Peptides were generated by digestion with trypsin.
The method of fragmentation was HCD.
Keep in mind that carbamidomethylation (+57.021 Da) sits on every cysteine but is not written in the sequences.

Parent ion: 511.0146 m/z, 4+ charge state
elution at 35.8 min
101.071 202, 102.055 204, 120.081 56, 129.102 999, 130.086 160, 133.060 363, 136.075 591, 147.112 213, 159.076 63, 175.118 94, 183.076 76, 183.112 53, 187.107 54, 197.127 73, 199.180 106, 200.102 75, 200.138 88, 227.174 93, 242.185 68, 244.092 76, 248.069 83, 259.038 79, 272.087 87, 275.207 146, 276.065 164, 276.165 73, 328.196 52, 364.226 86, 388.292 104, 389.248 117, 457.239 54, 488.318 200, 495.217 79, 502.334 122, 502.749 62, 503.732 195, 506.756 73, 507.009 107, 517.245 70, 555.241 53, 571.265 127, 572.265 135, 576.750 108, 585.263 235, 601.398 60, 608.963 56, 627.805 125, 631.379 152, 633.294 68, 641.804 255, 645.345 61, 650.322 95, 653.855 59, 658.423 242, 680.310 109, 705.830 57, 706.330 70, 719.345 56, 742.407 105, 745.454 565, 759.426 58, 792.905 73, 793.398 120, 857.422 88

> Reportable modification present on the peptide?
No.

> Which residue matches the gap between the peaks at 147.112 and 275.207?
The residue mass of lysine (K) is 128.095, which matches the gap of 128.095.

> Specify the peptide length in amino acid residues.
The peptide is 16 residues long.

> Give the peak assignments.
y1-H2O 129.102; immonium Y 136.075; b10 2+ 641.804; b9 2+ 585.263; y1 147.112; immonium E 102.055; immonium Q 101.071; b8 2+ 503.732; y1-NH3 130.086; y5 631.379; y2 275.207; b5 572.265; y4 502.334; b9-NH3 2+ 576.750; precursor-NH3 4+ M+1 507.009; y6-NH3 742.407; y3 388.292; b2 200.138; y13 2+ 857.422; b8-NH3 2+ 495.217; y12 2+ 792.905; precursor-NH3 4+ 506.756; b11 2+ M+1 706.330; b10-NH3 2+ 633.294; y10-NH3 2+ 645.345; y10 2+ 653.855; y6 759.426; b11 2+ 705.830; b4 457.239; b2-NH3 183.112; b5-NH3 555.241; b3 328.196

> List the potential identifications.
KAQEDYDRYIQENLKK
Est. probability: 0.99

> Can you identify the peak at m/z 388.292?
m/z 388.292 is y3: the last 3 residues (LKK), charge 1+.

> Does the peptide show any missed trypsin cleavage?
3; cleavage was missed after K1, R8 and K15.

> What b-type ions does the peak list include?
b2, b3, b4, b5, b8, b9, b10 and b11.